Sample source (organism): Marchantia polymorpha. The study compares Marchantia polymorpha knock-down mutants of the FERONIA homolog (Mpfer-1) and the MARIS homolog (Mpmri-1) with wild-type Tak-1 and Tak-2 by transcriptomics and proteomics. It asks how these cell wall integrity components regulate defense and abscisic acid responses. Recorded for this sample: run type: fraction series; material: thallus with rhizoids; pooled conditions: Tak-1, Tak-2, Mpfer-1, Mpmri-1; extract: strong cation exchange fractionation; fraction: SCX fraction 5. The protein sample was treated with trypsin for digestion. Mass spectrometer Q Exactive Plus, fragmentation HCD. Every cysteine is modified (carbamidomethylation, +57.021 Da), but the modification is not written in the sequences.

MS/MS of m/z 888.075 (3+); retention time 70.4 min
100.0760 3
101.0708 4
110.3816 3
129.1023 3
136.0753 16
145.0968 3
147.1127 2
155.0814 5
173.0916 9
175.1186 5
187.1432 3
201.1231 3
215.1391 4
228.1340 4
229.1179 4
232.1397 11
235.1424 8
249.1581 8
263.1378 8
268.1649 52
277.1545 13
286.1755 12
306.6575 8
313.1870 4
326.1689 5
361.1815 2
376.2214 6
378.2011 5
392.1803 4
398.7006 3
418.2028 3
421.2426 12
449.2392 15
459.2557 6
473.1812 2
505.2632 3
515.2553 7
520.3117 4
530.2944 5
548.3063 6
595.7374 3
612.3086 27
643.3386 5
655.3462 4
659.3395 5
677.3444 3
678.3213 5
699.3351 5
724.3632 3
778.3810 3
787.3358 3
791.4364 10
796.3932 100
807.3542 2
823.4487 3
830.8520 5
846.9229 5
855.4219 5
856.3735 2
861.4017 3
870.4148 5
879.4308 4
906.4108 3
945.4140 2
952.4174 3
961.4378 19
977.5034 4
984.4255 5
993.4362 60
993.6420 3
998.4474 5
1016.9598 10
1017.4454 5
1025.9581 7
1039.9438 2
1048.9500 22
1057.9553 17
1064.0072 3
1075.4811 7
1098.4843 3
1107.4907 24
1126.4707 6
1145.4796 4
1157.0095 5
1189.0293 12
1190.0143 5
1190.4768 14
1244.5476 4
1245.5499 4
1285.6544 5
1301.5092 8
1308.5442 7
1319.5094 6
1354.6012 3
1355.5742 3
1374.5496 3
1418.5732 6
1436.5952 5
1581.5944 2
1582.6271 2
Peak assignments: 101.0708 (imm(Q)), 136.0753 (imm(Y)), 145.0968 (a2), 155.0814 (b2-H2O), 173.0916 (b2), 175.1186 (y1), 187.1432 (internal-TL-CO), 201.1231 (internal-VE-CO), 215.1391 (internal-TL), 229.1179 (internal-VE), 232.1397 (y2), 235.1424 (internal-YV-CO), 249.1581 (internal-LY-CO), 263.1378 (internal-YV), 268.1649 (b3-H2O), 277.1545 (internal-LY), 286.1755 (b3), 306.6575 (y6²⁺), 326.1689 (internal-VEP), 361.1815 (y3), 376.2214 (internal-LYV), 378.2011 (internal-TLY), 392.1803 (internal-YVE), 398.7006 (y8²⁺), 418.2028 (y4), 421.2426 (a4), 449.2392 (b4), 505.2632 (internal-LYVE), 515.2553 (y5), 520.3117 (a5), 530.2944 (b5-H2O), 548.3063 (b5), 612.3086 (y6), 659.3395 (b6-H2O), 677.3444 (b6), 678.3213 (internal-PIDSHQ), 699.3351 (y7), 778.3810 (y8-H2O), 787.3358 (y14²⁺), 796.3932 (y8), 830.8520 (y15²⁺), 961.4378 (y18-CH4SO²⁺), 984.4255 (y18-H2O²⁺), 993.4362 (y18²⁺), 998.4474 (y10), 1017.4454 (b18-NH3²⁺), 1025.9581 (b18²⁺), 1048.9500 (y19-H2O²⁺), 1057.9553 (y19²⁺), 1098.4843 (y20-H2O²⁺), 1107.4907 (y20²⁺), 1145.4796 (y11), 1189.0293 (y21²⁺), 1244.5476 (b23²⁺), 1308.5442 (y12), 1436.5952 (y13)
Possible peptides:
#1 ATLYVEPIDSHQYM[Oxidation]SDPSPPGEGR: 99%
Calculated mass: 2661.2017 Da | Bond coverage: 19 of 23 | Observed mass: 2661.203 Da | Order taken from the database: A1-T2, P7-D9, S15-D16